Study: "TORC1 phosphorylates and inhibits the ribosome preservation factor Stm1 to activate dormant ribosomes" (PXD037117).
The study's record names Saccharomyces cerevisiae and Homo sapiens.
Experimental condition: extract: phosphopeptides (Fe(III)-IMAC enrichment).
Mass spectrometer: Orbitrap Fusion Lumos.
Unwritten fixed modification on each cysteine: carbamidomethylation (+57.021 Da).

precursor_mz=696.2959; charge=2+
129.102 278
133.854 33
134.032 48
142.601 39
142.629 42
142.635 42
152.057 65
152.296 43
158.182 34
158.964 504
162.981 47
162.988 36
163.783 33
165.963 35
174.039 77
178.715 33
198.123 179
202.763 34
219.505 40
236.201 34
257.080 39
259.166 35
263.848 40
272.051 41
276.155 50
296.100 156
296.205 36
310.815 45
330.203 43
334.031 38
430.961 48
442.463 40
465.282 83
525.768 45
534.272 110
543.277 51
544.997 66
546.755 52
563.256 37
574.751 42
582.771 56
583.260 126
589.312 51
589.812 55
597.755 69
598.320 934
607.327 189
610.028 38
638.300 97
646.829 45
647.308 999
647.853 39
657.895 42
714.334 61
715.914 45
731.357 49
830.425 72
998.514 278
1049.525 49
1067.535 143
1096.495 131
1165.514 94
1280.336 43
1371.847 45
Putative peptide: KS[Phospho]PAVS[Phospho]EEKEK
Conf.: 99%
Modified residues: phosphorylation on S2 and phosphorylation on S6 | Chemical formula: C52H92N14O26P2 | Theoretical neutral mass: 1390.5782 Da | Precursor mass error: -0.7 ppm | Bond coverage: 3 of 10
Explained peaks:
* 276.16 = y2
* 1096.50 = y9
* 296.10 = b2
* 563.26 = b5
* 129.10 = y1-H2O
* 731.36 = y6-H3PO4
* 830.43 = y7-H3PO4
* 998.51 = y9-H3PO4
* 1165.51 = y10-H3PO4
* 583.26 = y10-H3PO4 2+
* 198.12 = b2-H3PO4
* 465.28 = b5-H3PO4
* 647.31 = precursor-H3PO4 2+